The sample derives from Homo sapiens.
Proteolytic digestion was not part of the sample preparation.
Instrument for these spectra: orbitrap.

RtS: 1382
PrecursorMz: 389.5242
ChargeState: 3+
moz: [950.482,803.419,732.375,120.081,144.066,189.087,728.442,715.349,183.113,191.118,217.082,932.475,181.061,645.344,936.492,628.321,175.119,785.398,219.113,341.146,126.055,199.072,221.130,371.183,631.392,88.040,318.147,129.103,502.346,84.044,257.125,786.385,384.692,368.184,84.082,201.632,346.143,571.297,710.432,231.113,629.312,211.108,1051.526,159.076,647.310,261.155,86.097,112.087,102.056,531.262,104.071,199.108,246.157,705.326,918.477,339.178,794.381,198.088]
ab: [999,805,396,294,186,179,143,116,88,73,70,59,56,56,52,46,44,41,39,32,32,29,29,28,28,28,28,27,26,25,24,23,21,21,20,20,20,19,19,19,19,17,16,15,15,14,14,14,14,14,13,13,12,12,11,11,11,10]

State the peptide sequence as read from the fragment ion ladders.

A precursor at m/z 389.5242 with charge 3+ means a neutral mass of 1165.551 Da.

From a start of water plus a proton (19.018), the y ions read from the C-terminal end:
y1 175.119: +156.101 = R
y2 246.157: +71.038 = A
y? 645.344: +399.187 = a gap of unknown composition
y? 732.375: +87.031 = S
y? 803.419: +71.044 = A
y? 950.482: +147.063 = F
y? 1051.526: +101.044 = T
What is left from the last y ion to MH+: 115.03 = D

These singly charged ions give only part of the sequence: DTFAS[399.187 Da]AR.

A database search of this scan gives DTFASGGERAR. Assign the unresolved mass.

Gap 399.187 -> GGER (399.187)
The peptide's calculated mass is 1165.548 Da.

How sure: near certain, 99%
Assigned peaks: 950.482 is y9; 803.419 is y8; 732.375 is y7; 120.081 is imm. F; 189.087 is a2; 715.349 is y7-NH3; 191.118 is int FA-CO; 217.082 is b2; 932.475 is y9-H2O; 645.344 is y6; 628.321 is y6-NH3; 175.119 is y1; 785.398 is y8-H2O; 219.113 is int FA; 199.072 is b2-H2O; 88.040 is a1; 84.044 is imm. E-H2O; 786.385 is y8-NH3; 201.632 is y3^2; 346.143 is b3-H2O; 571.297 is y5-NH3; 1051.526 is y10; 159.076 is int AS; 112.087 is imm. R-NH3; 102.056 is imm. E; 246.157 is y2